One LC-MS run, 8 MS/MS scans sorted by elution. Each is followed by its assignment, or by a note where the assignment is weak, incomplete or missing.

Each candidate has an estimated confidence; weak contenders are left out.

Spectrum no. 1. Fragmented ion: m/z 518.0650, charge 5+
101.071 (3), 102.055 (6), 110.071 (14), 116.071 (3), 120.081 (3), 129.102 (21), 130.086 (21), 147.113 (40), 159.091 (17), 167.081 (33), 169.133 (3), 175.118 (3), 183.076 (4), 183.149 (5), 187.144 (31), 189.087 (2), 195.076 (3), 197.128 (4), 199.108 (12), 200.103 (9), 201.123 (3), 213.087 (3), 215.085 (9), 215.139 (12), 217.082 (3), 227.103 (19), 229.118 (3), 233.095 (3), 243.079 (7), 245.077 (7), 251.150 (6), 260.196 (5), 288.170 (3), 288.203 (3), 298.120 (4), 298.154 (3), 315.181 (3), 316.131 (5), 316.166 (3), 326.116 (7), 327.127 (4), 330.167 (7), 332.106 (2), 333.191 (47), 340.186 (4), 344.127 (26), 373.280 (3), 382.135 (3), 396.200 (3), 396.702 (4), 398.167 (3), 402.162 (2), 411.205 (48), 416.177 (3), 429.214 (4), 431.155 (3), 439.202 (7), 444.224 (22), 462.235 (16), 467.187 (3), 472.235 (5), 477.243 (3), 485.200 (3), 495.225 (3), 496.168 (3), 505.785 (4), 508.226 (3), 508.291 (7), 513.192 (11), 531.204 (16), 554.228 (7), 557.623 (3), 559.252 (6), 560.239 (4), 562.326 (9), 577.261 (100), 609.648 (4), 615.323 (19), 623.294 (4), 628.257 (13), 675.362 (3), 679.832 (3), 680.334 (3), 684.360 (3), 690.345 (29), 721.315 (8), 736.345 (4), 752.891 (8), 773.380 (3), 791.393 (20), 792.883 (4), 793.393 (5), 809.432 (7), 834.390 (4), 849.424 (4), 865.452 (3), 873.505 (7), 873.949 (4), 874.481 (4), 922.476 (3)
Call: AQSEDPLPELHEDLHNEKELIK as its M+2 isotope
Estimated probability: 0.99
Other contenders: none close
Molecular formula: C112H178N30O40 | Backbone bonds with an ion: 15 of 21 | Source protein: Nesprin-2 (SYNE2, Q8WXH0)
Assigned peaks: imm Q 101.07; imm E 102.06; imm H 110.07; y1-H2O 129.10; y1-NH3 130.09; y1 147.11; b2-NH3 183.08; y3(2+) 187.14; b2 200.10; y2 260.20; SED internal 332.11; LPE internal 340.19; y3 373.28; HED internal 382.14; b4-H2O 398.17; b4 416.18; PELH internal 477.24; y8(2+) 505.79; b5-H2O 513.19; b5 531.20; y9(2+) 562.33; y15(3+) 615.32; b6 628.26; y11-H2O(2+) 675.36; y11(2+) 684.36; PELHED internal 721.32; y12(2+) 752.89; y13(2+) 809.43; y7 873.51; y14(2+) 873.95; y15(2+) 922.48

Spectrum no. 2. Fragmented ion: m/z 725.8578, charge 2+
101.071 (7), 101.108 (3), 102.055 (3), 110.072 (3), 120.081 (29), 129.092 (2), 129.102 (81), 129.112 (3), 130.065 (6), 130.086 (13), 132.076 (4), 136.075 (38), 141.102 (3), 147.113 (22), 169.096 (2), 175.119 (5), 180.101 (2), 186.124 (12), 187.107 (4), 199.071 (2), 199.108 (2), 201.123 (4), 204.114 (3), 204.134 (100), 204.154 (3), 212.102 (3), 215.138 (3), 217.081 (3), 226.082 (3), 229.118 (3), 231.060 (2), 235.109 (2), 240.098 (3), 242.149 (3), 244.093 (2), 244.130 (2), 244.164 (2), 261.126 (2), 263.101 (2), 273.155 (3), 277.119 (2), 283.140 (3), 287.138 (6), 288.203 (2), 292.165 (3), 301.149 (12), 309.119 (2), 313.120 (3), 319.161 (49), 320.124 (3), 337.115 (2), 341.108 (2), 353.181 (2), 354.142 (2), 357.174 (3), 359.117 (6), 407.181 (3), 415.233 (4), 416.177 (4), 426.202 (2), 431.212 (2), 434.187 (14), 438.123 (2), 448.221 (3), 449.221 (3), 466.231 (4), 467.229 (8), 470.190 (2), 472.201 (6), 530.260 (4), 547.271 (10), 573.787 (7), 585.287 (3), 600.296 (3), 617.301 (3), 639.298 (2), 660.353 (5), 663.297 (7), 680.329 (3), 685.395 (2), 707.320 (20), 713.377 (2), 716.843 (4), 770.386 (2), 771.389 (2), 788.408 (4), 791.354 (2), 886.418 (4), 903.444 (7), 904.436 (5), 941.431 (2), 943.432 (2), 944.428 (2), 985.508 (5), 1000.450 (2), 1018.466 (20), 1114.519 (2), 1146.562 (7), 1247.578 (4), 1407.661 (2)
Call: [+27.9949]-LYKDDQLLDDGK
Estimated probability: 0.90
Other contenders: none close
Molecular formula: C63H99N15O24 | Backbone bonds with an ion: 10 of 11 | Source protein: Elongin-B (ELOB, Q15370)
Assigned peaks: imm Q 101.07; imm K 101.11; y1-H2O 129.10; y1-NH3 130.09; imm Y 136.08; y1 147.11; y2-H2O 186.12; y2-NH3 187.11; LD-CO internal 201.12; y2 204.13; LD internal 229.12; DD internal 231.06; QL internal 242.15; DQ internal 244.09; KD internal 244.13; b2-H2O 287.14; YK internal 292.17; y3-H2O 301.15; y3 319.16; DQL internal 357.17; DDQ internal 359.12; b3-H2O 415.23; y4-H2O 416.18; y4 434.19; DDQL internal 472.20; b4-H2O 530.26; y5 547.27; y10(2+) 573.79; y6 660.35; b5 663.30; p-H2O(2+) 716.84; y7-NH3 771.39; y7 788.41; b6 791.35; y8 903.44; b7 904.44; y9-H2O 1000.45; y9 1018.47; y10 1146.56; b10 1247.58

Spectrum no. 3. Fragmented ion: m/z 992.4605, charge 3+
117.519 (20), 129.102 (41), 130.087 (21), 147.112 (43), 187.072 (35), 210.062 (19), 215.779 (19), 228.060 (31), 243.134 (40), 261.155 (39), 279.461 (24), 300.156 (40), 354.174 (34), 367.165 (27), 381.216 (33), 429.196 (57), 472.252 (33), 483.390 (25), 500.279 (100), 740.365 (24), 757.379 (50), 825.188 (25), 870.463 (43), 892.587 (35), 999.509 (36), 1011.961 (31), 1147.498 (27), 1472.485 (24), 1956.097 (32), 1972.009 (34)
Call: GEIEIESDAPMKEQEAAM[+15.9949]EIQEPAANK as its M+1 isotope
Estimated probability: 0.50
Other contenders: GEIEIESDAPM[+15.9949]KEQEAAMEIQEPAANK as its M+1 isotope 0.35
The site of the modification is ambiguous.
Source protein: PHD finger protein 3 (PHF3, Q92576)
Assigned peaks, assuming the first: y1-H2O 129.10; y1-NH3 130.09; y1 147.11; b2 187.07; EI internal 243.13; y2 261.16; b3 300.16; PAAN internal 354.17; b4 429.20; y5 500.28; y7-NH3 740.37; y7 757.38; y8 870.46; y9 999.51

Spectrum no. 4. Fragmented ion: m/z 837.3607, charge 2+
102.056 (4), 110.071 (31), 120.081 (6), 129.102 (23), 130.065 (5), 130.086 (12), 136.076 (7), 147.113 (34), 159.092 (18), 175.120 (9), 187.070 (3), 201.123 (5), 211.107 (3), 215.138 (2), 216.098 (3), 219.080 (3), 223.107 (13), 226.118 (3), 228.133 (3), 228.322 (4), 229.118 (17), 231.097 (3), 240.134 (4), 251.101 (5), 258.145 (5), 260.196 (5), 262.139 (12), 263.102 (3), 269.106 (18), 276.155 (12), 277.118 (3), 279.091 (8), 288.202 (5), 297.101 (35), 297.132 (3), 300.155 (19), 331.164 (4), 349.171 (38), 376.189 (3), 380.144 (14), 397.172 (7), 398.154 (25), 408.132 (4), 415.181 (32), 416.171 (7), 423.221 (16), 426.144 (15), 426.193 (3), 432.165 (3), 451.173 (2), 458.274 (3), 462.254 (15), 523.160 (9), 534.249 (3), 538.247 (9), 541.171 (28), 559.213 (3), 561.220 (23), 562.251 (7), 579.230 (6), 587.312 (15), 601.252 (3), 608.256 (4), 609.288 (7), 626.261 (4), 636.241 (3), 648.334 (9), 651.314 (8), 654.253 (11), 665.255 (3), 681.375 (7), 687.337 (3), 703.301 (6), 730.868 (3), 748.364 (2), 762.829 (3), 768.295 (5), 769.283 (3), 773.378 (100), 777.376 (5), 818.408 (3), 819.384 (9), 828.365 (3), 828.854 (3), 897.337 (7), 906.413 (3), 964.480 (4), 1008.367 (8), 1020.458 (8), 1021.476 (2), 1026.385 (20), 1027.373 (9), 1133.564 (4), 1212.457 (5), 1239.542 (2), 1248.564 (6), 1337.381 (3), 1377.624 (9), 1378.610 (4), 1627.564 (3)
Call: [+27.9949]-MHEDINEEWISDK
Estimated probability: 0.85
Other contenders: none close
Molecular formula: C71H104N18O27S | Backbone bonds with an ion: 11 of 12 | Source protein: NADH-ubiquinone oxidoreductase 75 kDa subunit, mitochondrial (NDUFS1, P28331)
Assigned peaks: imm E 102.06; imm H 110.07; y1-H2O 129.10; y1-NH3 130.09; y1 147.11; imm W 159.09; IS internal 201.12; IN internal 228.13; DI internal 229.12; y2 262.14; a2 269.11; b2-H2O 279.09; b2 297.10; y3-H2O 331.16; y3 349.17; a3 398.15; b3-H2O 408.13; b3 426.14; y4 462.25; b4-H2O 523.16; b4 541.17; NEEW internal 559.21; a5 626.26; b5-H2O 636.24; y5 648.33; b5 654.25; b6 768.30; y6 777.38; p-NH3(2+) 828.85; b7 897.34; y7 906.41; b8-H2O 1008.37; y8 1020.46; b8 1026.39; b9 1212.46; y10 1248.56; y11 1377.62

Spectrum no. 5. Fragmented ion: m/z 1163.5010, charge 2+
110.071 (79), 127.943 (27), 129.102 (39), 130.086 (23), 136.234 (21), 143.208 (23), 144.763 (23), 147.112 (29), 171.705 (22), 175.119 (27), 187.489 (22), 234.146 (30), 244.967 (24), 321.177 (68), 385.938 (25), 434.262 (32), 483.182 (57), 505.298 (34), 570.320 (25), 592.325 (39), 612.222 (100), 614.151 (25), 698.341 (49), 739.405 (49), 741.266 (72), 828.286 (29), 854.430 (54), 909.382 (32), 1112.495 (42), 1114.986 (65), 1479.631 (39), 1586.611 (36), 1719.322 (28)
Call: DTEHEESSNDDLVDFSALSSK as its M+1 isotope
Estimated probability: 0.95
Other contenders: none close
Molecular formula: C95H145N25O43 | Backbone bonds with an ion: 12 of 20 | Source protein: Zinc finger protein castor homolog 1 (CASZ1, Q86V15)
Assigned peaks: imm H 110.07; y1-H2O 129.10; y1-NH3 130.09; y1 147.11; y2 234.15; y3 321.18; y4 434.26; b4 483.18; y5 505.30; y6 592.33; b5 612.22; y7 739.41; b6 741.27; b7 828.29; y8 854.43; b14 1586.61

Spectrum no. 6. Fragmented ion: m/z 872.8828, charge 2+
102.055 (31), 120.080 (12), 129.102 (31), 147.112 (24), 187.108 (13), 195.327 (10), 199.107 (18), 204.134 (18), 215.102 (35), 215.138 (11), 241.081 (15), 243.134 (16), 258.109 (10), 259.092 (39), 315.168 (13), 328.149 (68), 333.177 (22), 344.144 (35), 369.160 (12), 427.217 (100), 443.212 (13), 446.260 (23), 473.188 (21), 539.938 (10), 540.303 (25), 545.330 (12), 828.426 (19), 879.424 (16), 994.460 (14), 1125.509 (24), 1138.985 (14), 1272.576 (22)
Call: [+27.9949]-SVEEFMDSSVEDSKK
Estimated probability: 0.35
Other contenders: none close
Assigned peaks: imm E 102.06; imm F 120.08; y1-H2O 129.10; y1 147.11; a2 187.11; b2 215.10; b3 344.14; b4 473.19; y9 994.46; y10 1125.51; y11 1272.58

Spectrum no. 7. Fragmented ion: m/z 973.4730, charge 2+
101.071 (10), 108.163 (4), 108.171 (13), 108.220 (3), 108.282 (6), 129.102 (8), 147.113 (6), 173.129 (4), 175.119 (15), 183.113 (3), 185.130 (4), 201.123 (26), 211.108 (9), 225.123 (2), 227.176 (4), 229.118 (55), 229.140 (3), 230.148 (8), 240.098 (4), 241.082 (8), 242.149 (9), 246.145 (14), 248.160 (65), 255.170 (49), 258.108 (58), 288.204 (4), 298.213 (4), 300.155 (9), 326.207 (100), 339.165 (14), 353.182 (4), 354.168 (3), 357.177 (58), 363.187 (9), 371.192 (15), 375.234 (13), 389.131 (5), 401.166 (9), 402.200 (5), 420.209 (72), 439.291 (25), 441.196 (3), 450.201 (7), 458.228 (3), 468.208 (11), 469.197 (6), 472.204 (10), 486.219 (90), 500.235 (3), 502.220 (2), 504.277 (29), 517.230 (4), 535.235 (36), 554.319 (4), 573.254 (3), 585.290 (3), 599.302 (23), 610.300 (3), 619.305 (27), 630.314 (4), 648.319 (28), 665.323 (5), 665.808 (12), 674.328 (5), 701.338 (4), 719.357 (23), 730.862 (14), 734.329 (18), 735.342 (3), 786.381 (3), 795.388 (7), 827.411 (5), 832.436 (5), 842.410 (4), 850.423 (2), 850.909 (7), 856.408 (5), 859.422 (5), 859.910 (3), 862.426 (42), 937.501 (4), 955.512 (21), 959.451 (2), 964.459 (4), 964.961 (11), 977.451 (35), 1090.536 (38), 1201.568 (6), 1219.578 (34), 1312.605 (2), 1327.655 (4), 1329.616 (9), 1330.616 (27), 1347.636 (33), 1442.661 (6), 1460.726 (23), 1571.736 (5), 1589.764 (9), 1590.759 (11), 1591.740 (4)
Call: [+27.9949]-SIQEIQELDKDDESLR
Estimated probability: 0.85
Other contenders: none close
Molecular formula: C80H132N22O34 | Backbone bonds with an ion: 14 of 15 | Source protein: Rho GDP-dissociation inhibitor 1 (ARHGDIA, P52565)
Assigned peaks: imm Q 101.07; y1 175.12; a2 201.12; b2-H2O 211.11; b2 229.12; QE-H2O internal 240.10; IQ internal 242.15; QE internal 258.11; y2 288.20; b3-H2O 339.17; IQE-H2O internal 353.18; b3 357.18; IQE internal 371.19; y3 375.23; b4-H2O 468.21; b4-NH3 469.20; b4 486.22; EIQE internal 500.24; y4 504.28; b5 599.30; y10(2+) 610.30; y5 619.31; y11-H2O(2+) 665.32; y11-NH3(2+) 665.81; y11(2+) 674.33; y12(2+) 730.86; y6 734.33; y13-H2O(2+) 786.38; y13(2+) 795.39; y14-NH3(2+) 850.91; b7 856.41; y14(2+) 859.42; y7 862.43; y8-H2O 959.45; p-H2O(2+) 964.46; p-NH3(2+) 964.96; y8 977.45; y9 1090.54; y10-H2O 1201.57; y10 1219.58; y11-H2O 1329.62; y11-NH3 1330.62; y11 1347.64; b12 1442.66; y12 1460.73; y13 1589.76; y13 isotope 1590.76

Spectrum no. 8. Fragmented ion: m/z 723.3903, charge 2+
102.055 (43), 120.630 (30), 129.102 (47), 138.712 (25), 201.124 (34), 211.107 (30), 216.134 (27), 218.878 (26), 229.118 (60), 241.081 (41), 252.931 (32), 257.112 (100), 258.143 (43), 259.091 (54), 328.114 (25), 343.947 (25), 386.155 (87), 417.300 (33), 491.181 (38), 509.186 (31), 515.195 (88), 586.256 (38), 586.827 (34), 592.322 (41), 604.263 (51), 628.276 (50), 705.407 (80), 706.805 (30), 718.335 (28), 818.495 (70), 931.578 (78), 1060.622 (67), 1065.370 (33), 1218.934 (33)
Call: [+27.9949]-EVEELILTESKK
Estimated probability: 0.85
Other contenders: none close
Molecular formula: C63H108N14O24 | Backbone bonds with an ion: 6 of 11 | Source protein: Apoptosis inhibitor 5 (API5, Q9BZZ5)
Assigned peaks: imm E 102.06; y1-H2O 129.10; SK internal 216.13; a2 229.12; EE-H2O internal 241.08; b2 257.11; EE internal 259.09; b3 386.16; b4 515.20; y10-NH3(2+) 586.83; y5 592.32; b5 628.28; y6 705.41; y7 818.50; y8 931.58; y9 1060.62

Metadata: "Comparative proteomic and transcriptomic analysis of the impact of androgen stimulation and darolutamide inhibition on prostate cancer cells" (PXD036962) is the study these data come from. Derived from Homo sapiens. Experimental condition: strain: VCaP; material: prostate cancer cell line. Proteins were subjected to digestion with trypsin. Data were collected with HCD fragmentation on Q Exactive Plus.